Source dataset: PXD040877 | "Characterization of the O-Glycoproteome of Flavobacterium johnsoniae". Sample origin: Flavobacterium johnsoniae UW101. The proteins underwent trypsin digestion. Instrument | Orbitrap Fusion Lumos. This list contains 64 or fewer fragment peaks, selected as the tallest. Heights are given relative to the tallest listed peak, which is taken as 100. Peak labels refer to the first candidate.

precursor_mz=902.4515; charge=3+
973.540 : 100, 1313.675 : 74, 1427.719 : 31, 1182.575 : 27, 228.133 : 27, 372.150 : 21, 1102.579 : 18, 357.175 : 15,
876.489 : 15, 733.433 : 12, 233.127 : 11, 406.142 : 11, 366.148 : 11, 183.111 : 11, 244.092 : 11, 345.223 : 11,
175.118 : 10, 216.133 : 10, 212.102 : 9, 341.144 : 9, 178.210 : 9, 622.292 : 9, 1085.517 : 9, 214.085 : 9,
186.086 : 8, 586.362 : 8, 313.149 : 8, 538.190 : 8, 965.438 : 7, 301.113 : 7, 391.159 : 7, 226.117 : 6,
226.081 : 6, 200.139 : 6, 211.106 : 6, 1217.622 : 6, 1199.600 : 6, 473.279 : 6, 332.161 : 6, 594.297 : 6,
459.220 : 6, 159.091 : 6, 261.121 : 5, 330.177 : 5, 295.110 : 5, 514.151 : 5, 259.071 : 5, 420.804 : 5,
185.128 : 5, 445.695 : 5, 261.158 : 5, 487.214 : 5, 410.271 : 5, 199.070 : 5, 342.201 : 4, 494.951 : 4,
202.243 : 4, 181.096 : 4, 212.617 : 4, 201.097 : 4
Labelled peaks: 175.12 = y1+, 345.22 = y3+, 473.28 = y4+, 586.36 = y5+, 733.43 = y6+, 876.49 = y7+, 973.54 = y8+, 1102.58 = y9+, 1313.68 = y11+, 1427.72 = y12+, 228.13 = b2+, 357.18 = b3+, 1199.60 = y10-NH3+, 211.11 = b2-NH3+, 487.21 = b4-NH3+, 200.14 = a2+, 185.13 = internal-AL, 212.10 = internal-NP, 216.13 = internal-SK, 226.08 = internal-NE-H2O, 244.09 = internal-NE, 261.16 = internal-FL, 295.11 = internal-FM[Oxidation], 330.18 = internal-SKN, 332.16 = internal-M[Oxidation]AL, 341.14 = internal-PNE, 342.20 = internal-LVE, 366.15 = internal-FM[Oxidation]A, 391.16 = internal-NEF, 459.22 = internal-ESKN, 538.19 = internal-NEFM[Oxidation]
Call: INEFM[Oxidation]ALVESKNPNEPE[Methyl]FLQAVR 0.90
Elemental formula: C120H189N31O38S
Monoisotopic mass: 2704.3531 Da
Mass error: -7.5 ppm
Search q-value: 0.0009
Protein: Glutamate dehydrogenase (Fjoh_0708, A5FM33)
Position in protein: 5-27
Protein's organism: Flavobacterium johnsoniae
Neutral mass: 2704.333 Da
Order not fixed by the main ion series: I1-N2, F4-K11, P13-N14, A21-V22